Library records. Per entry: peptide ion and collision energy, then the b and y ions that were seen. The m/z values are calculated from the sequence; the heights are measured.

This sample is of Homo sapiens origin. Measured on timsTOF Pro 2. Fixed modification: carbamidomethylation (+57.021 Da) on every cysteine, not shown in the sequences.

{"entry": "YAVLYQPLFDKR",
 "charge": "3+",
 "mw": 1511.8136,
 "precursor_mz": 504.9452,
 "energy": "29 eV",
 "msms": [[235.108, 316, "b2"], [303.214, 348, "y2"], [334.176, 350, "b3"], [388.227, 477, "y6^2"], [418.241, 456, "y3"], [447.260, 355, "b4"], [533.788, 350, "y8^2"], [565.309, 594, "y4"], [610.324, 261, "b5"], [639.864, 277, "y10^2"], [675.382, 156, "y11^2"], [678.393, 268, "y5"], [775.446, 999, "y6"], [903.505, 360, "y7"], [1066.568, 259, "y8"], [1179.652, 186, "y9"]]}

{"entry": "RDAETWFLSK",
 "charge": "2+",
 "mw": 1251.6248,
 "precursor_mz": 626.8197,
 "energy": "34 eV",
 "msms": [[234.145, 999, "y2"], [347.229, 320, "y3"], [472.215, 398, "b4"], [494.297, 410, "y4"], [573.263, 390, "b5"], [680.377, 371, "y5"], [759.342, 819, "b6"], [781.424, 316, "y6"], [906.410, 359, "b7"], [910.467, 316, "y7"], [1019.495, 347, "b8"], [1106.526, 304, "b9"]]}

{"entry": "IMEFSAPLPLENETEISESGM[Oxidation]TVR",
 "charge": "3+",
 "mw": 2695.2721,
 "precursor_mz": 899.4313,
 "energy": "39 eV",
 "msms": [[579.292, 472, "y5"], [613.290, 589, "y11^2"], [666.324, 585, "y6"], [679.312, 441, "b6"], [776.365, 170, "b7"], [795.367, 364, "y7"], [882.399, 759, "y8"], [889.449, 329, "b8"], [904.423, 298, "y16^2"], [995.483, 999, "y9"], [1009.491, 732, "y18^2"], [1088.526, 364, "y20^2"], [1099.586, 302, "b10"], [1124.525, 484, "y10"], [1162.060, 310, "y21^2"]]}